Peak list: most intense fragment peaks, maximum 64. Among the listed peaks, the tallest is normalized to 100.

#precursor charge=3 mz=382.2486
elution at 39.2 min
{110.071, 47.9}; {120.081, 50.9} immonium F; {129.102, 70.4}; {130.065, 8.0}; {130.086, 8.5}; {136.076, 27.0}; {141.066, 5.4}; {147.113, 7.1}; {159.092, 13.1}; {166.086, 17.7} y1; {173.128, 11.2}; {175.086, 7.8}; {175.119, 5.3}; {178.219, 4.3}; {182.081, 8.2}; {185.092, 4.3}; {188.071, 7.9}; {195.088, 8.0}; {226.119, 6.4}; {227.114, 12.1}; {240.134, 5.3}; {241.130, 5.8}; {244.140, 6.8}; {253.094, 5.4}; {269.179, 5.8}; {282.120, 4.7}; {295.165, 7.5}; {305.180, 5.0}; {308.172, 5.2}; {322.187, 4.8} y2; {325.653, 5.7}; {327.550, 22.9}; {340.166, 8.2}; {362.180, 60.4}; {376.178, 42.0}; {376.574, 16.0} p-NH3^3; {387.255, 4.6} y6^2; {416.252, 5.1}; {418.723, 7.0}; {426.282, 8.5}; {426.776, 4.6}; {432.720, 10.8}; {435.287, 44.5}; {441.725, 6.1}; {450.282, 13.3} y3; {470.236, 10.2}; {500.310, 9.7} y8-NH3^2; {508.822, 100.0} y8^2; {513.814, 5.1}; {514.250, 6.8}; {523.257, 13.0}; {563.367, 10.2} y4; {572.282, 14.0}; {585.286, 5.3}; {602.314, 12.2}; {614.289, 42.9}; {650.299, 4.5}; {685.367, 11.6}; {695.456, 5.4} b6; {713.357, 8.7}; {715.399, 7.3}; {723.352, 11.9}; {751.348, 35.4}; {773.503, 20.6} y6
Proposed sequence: KSRPIIKRF
Chance of being right: 99%
Mods: none; Chemical formula: C53H93N17O11; Calculated monoisotopic mass: 1143.7240 Da; Error: -0.1 ppm; Matched intensity: 26%; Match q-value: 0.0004; Observed mass: 1143.724 Da; Order not fixed by the main ion series: S2-R3, P4-I5

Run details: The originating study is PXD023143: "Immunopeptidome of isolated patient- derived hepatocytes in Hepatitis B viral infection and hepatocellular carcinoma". The sample analysed here came from Homo sapiens. Sample conditions: extract: HLA-I bound peptides (immunoprecipitation). Keep in mind that nobody digested this sample with a protease before measuring it. Spectra from Orbitrap Fusion Lumos, fragmentation method HCD.